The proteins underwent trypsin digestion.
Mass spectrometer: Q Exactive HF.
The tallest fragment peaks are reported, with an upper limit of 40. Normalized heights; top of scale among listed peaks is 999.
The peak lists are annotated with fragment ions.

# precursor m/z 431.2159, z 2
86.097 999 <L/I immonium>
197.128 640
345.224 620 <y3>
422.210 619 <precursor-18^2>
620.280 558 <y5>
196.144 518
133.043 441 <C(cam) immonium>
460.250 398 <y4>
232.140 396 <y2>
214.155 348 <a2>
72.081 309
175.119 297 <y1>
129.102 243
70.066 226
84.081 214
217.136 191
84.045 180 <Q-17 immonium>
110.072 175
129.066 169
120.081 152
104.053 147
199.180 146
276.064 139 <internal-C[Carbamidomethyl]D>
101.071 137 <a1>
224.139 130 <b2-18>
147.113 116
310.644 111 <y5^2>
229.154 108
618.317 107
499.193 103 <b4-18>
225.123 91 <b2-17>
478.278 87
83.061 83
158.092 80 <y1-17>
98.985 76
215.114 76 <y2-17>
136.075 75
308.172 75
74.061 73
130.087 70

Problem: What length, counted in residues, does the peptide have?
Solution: Length: 7 residues.

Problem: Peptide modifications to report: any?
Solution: Yes (carbamidomethylation on C3).

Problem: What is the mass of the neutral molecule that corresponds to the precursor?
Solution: A neutral mass of 860.417 Da follows from (m/z − 1.00728) × 2.

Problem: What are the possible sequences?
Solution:
* QIC[Carbamidomethyl]DIGR, probability 99%

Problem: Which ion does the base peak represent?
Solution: Peak at m/z 86.097, assigned L/I immonium: the immonium ion of leucine or isoleucine.